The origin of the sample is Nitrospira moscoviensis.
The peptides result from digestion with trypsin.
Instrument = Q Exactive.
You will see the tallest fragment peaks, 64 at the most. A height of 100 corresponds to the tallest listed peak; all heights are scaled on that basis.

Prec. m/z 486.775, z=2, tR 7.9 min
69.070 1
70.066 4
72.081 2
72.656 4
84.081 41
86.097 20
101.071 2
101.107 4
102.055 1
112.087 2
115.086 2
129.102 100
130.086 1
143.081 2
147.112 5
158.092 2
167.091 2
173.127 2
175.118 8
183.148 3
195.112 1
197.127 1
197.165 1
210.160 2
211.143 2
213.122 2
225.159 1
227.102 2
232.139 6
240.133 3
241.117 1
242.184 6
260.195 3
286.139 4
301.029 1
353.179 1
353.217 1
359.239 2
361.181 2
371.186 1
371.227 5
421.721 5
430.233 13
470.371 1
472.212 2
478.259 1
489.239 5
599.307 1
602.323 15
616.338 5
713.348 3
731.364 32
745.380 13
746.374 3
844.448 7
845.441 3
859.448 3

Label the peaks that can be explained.
175.118 [y1 +R]; 232.139 [y2 +G]; 361.181 [y3 +E]; 489.239 [y4 +Q]; 602.323 [y5 +I]; 731.364 [y6 +E]; 430.233 [y7²⁺ +K]; 242.184 [b2 +IK]; 371.227 [b3 +E]; 158.092 [y1-NH3]; 472.212 [y4-NH3]; 713.348 [y6-H2O]; 421.721 [y7-NH3²⁺]; 225.159 [b2-NH3]; 353.217 [b3-H2O]; 478.259 [prec-NH3²⁺]; 84.081 [K-NH3 immonium]; 86.097 [L/I immonium]; 101.071 [Q immonium]; 101.107 [K immonium]; 102.055 [E immonium]; 112.087 [R-NH3 immonium]

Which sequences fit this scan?
IKEIQEGR
Reliability: 99%
Not ruled out: none close